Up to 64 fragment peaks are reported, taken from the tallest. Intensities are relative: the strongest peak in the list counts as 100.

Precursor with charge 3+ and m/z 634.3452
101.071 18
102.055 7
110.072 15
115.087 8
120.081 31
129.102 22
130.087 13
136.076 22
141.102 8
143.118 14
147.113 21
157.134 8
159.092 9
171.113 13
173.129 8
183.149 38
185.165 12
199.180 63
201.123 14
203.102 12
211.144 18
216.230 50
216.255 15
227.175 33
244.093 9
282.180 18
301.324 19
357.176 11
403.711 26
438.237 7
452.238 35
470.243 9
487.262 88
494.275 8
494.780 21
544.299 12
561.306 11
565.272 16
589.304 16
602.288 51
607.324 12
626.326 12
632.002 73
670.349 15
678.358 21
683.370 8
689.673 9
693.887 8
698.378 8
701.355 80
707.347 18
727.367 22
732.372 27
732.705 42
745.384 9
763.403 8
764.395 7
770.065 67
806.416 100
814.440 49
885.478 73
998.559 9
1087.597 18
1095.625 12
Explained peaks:
101.07	Q immonium
102.06	E immonium
110.07	H immonium
143.12	a2
171.11	b2
183.15	int. PL-CO
203.10	y2
211.14	int. PL
244.09	int. DQ
282.18	int. PLA
403.71	b8++
452.24	b9++
487.26	y4
544.30	b11++
565.27	b6
602.29	y5
678.36	b7
701.36	y6
763.40	b15-NH3++
806.42	b8
814.44	y7
885.48	y8
998.56	y9
1087.60	b11
1095.63	y10
Suggested sequence: VAAGHELQPLAIVDQRPS [firm, 99%]
Calculated monoisotopic mass: 1900.0167 Da
Error: -1.5 ppm
Backbone bonds with an ion: 11 of 17
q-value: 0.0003
Source protein: Gap junction alpha-1 protein (Gja1, P23242)
Precursor neutral mass: 1900.014 Da
Termini: one end was not made by the enzyme
Order not fixed by the main ion series: V1-A2, A3-E6, Q15-R16, P17-S18

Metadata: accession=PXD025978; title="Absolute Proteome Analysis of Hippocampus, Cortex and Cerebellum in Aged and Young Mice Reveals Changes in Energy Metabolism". The sample analysed here came from Mus musculus. Conditions of this sample: strain: C57BL/10J; extract: SDS lysate, MED FASP LysC and trypsin digest. Enzyme: trypsin. The fragmentation method was HCD, and the measurements were made on Q Exactive HF.